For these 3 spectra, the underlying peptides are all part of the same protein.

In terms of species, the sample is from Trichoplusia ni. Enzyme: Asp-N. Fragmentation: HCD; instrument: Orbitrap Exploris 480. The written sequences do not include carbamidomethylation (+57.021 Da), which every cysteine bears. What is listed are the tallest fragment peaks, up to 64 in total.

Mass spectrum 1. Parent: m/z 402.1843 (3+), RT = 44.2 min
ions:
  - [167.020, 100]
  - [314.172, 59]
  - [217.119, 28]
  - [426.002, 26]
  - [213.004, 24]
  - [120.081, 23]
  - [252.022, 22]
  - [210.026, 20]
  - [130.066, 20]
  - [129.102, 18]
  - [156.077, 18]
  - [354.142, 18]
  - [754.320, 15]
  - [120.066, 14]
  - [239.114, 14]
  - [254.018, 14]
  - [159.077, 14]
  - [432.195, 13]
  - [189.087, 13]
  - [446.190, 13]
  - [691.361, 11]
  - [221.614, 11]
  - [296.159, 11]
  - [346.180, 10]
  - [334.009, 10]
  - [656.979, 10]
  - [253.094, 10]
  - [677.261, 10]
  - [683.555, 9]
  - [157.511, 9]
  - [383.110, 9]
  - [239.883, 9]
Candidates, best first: {"DTHWVDHPPT": 0.99}
Explained peaks: 120.066 = y(1) | 189.087 = a(2) | 217.119 = y(2) | 296.159 = y(3)-H2O | 314.172 = y(3) | 354.142 = b(3) | 446.190 = b(7)++ | 754.320 = b(6)

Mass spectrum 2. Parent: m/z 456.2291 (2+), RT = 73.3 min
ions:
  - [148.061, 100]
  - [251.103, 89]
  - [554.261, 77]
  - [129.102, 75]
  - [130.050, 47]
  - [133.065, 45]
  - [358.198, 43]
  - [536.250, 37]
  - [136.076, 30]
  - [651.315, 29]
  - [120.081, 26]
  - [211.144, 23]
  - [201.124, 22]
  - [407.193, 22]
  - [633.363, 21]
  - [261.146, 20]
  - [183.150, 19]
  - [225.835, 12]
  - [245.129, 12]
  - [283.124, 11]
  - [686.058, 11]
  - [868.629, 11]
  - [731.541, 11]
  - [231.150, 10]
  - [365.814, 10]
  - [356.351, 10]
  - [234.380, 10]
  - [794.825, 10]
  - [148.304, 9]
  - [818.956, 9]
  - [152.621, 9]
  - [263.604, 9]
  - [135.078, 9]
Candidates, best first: {"DYKFPLE": 0.99}
Explained peaks: 120.081 = imm. F | 130.050 = y(1)-H2O | 136.076 = imm. Y | 148.061 = y(1) | 183.150 = int. PL-CO | 211.144 = int. PL | 245.129 = int. FP | 251.103 = a(2) | 261.146 = y(2) | 358.198 = y(3) | 407.193 = b(3) | 536.250 = b(4)-H2O | 554.261 = b(4) | 633.363 = y(5) | 651.315 = b(5)

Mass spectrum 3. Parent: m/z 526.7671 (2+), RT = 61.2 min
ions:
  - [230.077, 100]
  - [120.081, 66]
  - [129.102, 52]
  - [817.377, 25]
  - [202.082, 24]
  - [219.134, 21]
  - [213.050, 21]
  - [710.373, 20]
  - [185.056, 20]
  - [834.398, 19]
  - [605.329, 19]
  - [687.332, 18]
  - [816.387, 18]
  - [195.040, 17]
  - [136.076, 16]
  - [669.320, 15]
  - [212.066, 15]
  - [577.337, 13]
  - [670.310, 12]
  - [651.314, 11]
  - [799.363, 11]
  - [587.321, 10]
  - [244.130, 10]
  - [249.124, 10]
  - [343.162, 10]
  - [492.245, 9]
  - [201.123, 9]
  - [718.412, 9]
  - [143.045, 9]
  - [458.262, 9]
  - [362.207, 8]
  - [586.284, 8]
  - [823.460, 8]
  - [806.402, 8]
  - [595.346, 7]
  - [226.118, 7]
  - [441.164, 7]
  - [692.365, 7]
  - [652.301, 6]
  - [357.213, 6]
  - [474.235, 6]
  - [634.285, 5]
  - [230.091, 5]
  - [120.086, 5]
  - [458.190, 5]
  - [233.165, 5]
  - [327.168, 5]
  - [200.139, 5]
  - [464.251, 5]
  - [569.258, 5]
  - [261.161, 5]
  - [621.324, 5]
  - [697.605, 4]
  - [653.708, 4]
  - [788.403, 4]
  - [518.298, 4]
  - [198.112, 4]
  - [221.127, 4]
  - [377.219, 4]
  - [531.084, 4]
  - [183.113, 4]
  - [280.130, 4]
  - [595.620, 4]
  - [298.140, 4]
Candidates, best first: {"DNIDKTFLS": 0.99}
Explained peaks: 120.081 = imm. F | 201.123 = y(2)-H2O | 202.082 = a(2) | 212.066 = b(2)-H2O | 213.050 = b(2)-NH3 | 219.134 = y(2) | 221.127 = int. TF-CO | 230.077 = b(2) | 233.165 = int. FL-CO | 244.130 = int. DK | 249.124 = int. TF | 261.161 = int. FL | 343.162 = b(3) | 357.213 = int. IDK | 362.207 = int. TFL | 377.219 = int. KTF | 441.164 = b(4)-NH3 | 458.190 = b(4) | 458.262 = int. IDKT | 492.245 = int. DKTF | 569.258 = b(5)-NH3 | 577.337 = y(5)-H2O | 586.284 = b(5) | 595.346 = y(5) | 669.320 = b(6)-H2O | 670.310 = b(6)-NH3 | 687.332 = b(6) | 692.365 = y(6)-H2O | 710.373 = y(6) | 806.402 = a(7) | 816.387 = b(7)-H2O | 817.377 = b(7)-NH3 | 823.460 = y(7) | 834.398 = b(7)

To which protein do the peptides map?
[histone H3]-lysine(4) N-trimethyltransferase (LOC113503142, A0A7E5WK94).